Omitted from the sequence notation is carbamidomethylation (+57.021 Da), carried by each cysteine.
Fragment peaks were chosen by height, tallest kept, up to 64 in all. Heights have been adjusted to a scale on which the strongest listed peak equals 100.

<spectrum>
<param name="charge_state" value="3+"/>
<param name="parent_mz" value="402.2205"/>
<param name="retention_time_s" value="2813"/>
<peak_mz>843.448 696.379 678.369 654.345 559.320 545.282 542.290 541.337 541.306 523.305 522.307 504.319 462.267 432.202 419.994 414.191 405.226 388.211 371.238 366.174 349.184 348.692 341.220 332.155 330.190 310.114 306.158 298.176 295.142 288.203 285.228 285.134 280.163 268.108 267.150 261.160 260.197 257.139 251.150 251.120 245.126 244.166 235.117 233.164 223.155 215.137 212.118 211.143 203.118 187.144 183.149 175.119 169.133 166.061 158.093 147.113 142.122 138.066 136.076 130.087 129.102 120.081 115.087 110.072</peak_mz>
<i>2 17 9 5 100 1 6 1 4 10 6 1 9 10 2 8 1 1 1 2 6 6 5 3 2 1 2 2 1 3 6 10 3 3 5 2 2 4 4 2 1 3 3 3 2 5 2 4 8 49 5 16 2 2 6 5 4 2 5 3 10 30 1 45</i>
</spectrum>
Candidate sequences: {"TLFFHPLSSR": 0.99}
Monoisotopic mass: 1203.6400 Da | Matched intensity: 75% | Backbone bonds with an ion: 7 of 9 | Observed mass: 1203.640 Da | Residues whose order the peaks leave open: T1-L2
Annotation: y5 559.32; a2 187.14; imm H 110.07; imm F 120.08; y6 696.38; y1 175.12; int. FFH 432.20; int. FH 285.13; y4 462.27; y6-H2O 678.37; y5-NH3 542.29; y6(2+) 348.69; y1-NH3 158.09; y3 349.18; b2 215.14; int. FF-CO 267.15; int. PL-CO 183.15; int. FH-CO 257.14; y5-H2O 541.31; int. PL 211.14; y5(2+) 280.16; int. LF-CO 233.16; y3-NH3 332.16; int. HP 235.12; int. LF 261.16; int. PLS 298.18; y7 843.45; int. FF 295.14; y2-NH3 245.13

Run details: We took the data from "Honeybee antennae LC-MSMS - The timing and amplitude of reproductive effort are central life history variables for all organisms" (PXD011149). Taxonomy: Apis mellifera. Protease for the digest: trypsin. Tandem mass spectra were obtained on Q Exactive.